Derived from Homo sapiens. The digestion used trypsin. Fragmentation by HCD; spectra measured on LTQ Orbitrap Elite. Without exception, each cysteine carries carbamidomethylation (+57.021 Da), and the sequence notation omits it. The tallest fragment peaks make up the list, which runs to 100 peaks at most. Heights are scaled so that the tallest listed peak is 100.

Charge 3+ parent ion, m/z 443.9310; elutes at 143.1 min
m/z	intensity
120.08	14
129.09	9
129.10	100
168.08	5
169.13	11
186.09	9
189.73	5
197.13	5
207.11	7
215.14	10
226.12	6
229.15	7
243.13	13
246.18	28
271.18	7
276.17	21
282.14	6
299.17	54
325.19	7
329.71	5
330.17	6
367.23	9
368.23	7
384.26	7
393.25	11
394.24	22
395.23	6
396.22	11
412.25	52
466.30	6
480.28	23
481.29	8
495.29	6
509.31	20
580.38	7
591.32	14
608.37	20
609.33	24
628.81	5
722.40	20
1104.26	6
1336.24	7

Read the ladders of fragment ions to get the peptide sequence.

Precursor at m/z 443.9310 and 3+, hence neutral mass 1328.771 Da.

y series, read from the C-terminus, beginning at water plus a proton (19.018):
y2 246.18: +227.16 = a gap that fits K + V (order open)
y3 393.25: +147.07 = F
y4 480.28: +87.03 = S
y5 609.33: +129.05 = E
y6 722.40: +113.07 = L/I
The gap from the last y ion to the whole peptide (MH+) is 607.38, which corresponds to a stretch that the mass alone does not identify

The b-ion series, read from the N-terminus, with a start of 1.007 (one proton):
b2 186.09: +185.08 = a gap that fits A + N, or G + Q (order open)
b3 299.17: +113.08 = L/I
b4 412.25: +113.08 = L/I
b5 509.31: +97.06 = P
b6 608.37: +99.06 = V

Partial sequence: [gap 185.08]LLPVLESF[gap 227.16]. Mass does not tell L from I, so L stands for either.

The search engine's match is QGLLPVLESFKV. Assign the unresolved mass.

QG accounts for the 185.08 gap (calc. 185.080).
KV accounts for the 227.16 gap (calc. 227.163).
Its calculated mass is 1328.770 Da, and the precursor gives 1328.771.

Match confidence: 0.99
Peak annotations: 120.08 (Imm-F) | 168.08 (b2-H2O) | 186.09 (b2) | 197.13 (y3 2+) | 215.14 (LE-CO internal) | 229.15 (y2-NH3) | 243.13 (LE internal) | 246.18 (y2) | 271.18 (a3) | 276.17 (FK internal) | 282.14 (b3-NH3) | 299.17 (b3) | 384.26 (a4) | 393.25 (y3) | 394.24 (b4-H2O) | 395.23 (b4-NH3) | 412.25 (b4) | 480.28 (y4) | 509.31 (b5) | 580.38 (a6) | 591.32 (y5-H2O) | 608.37 (b6) | 609.33 (y5) | 722.40 (y6)